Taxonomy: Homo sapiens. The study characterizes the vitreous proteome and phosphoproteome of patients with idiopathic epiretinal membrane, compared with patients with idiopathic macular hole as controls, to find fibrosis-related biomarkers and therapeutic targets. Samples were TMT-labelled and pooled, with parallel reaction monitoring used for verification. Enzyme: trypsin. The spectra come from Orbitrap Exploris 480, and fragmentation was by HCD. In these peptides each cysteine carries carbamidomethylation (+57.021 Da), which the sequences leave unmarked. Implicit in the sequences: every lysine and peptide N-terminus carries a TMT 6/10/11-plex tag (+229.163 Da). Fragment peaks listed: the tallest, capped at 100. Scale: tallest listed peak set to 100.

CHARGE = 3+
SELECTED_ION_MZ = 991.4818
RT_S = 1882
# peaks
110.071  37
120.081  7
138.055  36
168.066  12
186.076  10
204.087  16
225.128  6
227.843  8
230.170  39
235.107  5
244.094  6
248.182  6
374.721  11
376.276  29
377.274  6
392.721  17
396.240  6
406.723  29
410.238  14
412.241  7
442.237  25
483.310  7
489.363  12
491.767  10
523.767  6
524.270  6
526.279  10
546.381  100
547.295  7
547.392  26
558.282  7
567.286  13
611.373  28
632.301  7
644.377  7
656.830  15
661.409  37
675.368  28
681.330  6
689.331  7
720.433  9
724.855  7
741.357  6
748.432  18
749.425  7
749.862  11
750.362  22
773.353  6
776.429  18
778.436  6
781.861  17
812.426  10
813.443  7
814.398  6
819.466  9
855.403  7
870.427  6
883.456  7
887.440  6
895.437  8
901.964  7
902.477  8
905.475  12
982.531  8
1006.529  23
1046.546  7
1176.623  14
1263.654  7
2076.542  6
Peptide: M(ox)GIQHAYSENADFSGLTEDN(deam)GLK, probability 99%
Modified residues: oxidation on M1 and deamidation on N20 | Formula: C122[13C]8H200N30[15N]2O45S | Explained intensity: 62% | Cleavages seen: 15 of 22 | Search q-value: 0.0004 | Protein: Thyroxine-binding globulin (SERPINA7, P05543) | Position in protein: 323-345 | Protein's organism: Homo sapiens
Explained peaks:
  376.276 y1+
  489.363 y2+
  546.381 y3+
  661.409 y4+
  776.429 y5+
  905.475 y6+
  1006.529 y7+
  1176.623 y9+
  1263.654 y10+
  675.368 b4+
  812.426 b5+
  406.723 b5++
  883.456 b6+
  442.237 b6++
  1046.546 b7+
  523.767 b7++
  567.286 b8++
  781.861 b12++
  855.403 b13++
  644.377 y4-NH3+
  483.310 b3-CH4SO+
  611.373 b4-CH4SO+
  748.432 b5-CH4SO+
  819.466 b6-CH4SO+
  982.531 b7-CH4SO+
  558.282 b8-H2O++
  773.353 b12-NH3++
  235.107 int(AY)
  244.094 int(EN)
  110.071 imm(H)
  120.081 imm(F)
  230.170 cleaved tag
  524.270 b7++ M+1